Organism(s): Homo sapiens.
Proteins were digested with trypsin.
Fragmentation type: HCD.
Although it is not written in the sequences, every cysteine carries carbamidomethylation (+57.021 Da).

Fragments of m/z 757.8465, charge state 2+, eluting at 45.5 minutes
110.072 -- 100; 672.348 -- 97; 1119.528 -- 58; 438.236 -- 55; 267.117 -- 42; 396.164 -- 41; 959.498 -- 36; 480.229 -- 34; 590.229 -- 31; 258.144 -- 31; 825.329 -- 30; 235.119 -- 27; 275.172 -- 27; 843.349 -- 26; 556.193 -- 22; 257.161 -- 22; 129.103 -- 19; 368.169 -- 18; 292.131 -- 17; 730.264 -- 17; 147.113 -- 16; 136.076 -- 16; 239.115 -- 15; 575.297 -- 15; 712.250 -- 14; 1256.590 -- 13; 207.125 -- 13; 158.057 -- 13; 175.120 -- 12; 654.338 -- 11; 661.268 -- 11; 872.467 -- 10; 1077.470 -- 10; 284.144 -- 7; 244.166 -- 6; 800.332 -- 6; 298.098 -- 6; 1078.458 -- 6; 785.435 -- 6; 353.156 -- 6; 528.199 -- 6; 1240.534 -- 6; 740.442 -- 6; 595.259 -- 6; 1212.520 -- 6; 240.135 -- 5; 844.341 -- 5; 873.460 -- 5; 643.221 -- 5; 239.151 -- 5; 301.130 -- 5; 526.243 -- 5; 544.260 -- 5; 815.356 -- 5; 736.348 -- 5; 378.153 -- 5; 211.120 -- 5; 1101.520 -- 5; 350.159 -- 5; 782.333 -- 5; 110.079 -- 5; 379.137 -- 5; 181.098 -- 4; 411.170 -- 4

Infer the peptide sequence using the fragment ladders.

A neutral mass of 1513.678 Da follows from the precursor at m/z 757.8465 with charge 2+.

Beginning at water plus a proton (19.018), read the y ions from the C-terminus:
y1 147.113: +128.095 = K
y2 275.172: +128.059 = Q
y3 438.236: +163.064 = Y
y4 575.297: +137.061 = H
y5 672.348: +97.051 = P
y6 785.435: +113.087 = L/I
y7 872.467: +87.032 = S
y8 959.498: +87.031 = S
y9 1119.528: +160.030 = C(+57.02)
y10 1256.590: +137.062 = H
Taking the last y ion from MH+ leaves 258.10 = perhaps E + E

b series (read from the N-terminus; start 1.007, a proton):
b1 158.057: +157.050 = N with the terminal +43.01
b3 396.164: +238.107 = a gap consistent with H + T
b4 556.193: +160.029 = C(+57.02)
b5 643.221: +87.028 = S
b6 730.264: +87.043 = S
b7 843.349: +113.085 = L/I
b9 1077.470: +234.121 = a gap consistent with H + P
b10 1240.534: +163.064 = Y
Final b -> MH+ less water: 256.14 = a gap consistent with K + Q

From b 158.057, y 1256.590 and the neutral mass: 101.05 = T

The matched sequence, [+43.0058]-NTHCSSLPHYQK, has a theoretical mass of 1513.673 Da. Caveat: nothing in these steps tells L from I.

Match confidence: confident
Peak assignments: 110.072 is imm. H; 672.348 is y5; 1119.528 is y9; 438.236 is y3; 396.164 is b3; 959.498 is y8; 258.144 is y2-NH3; 825.329 is b7-H2O; 235.119 is internal PH; 275.172 is y2; 843.349 is b7; 556.193 is b4; 257.161 is y2-H2O; 129.103 is y1-H2O; 368.169 is a3; 292.131 is internal YQ; 730.264 is b6; 147.113 is y1; 136.076 is imm. Y; 239.115 is internal TH; 575.297 is y4; 712.250 is b6-H2O; 1256.590 is y10; 207.125 is internal PH-CO; 158.057 is b1; 872.467 is y7; 1077.470 is b9; 298.098 is internal HC; 785.435 is y6; 528.199 is a4; 1240.534 is b10; 1212.520 is a10; 643.221 is b5; 301.130 is internal HY; 526.243 is internal PHYQ; 378.153 is b3-H2O; 211.120 is internal TH-CO; 1101.520 is y9-H2O; 379.137 is b3-NH3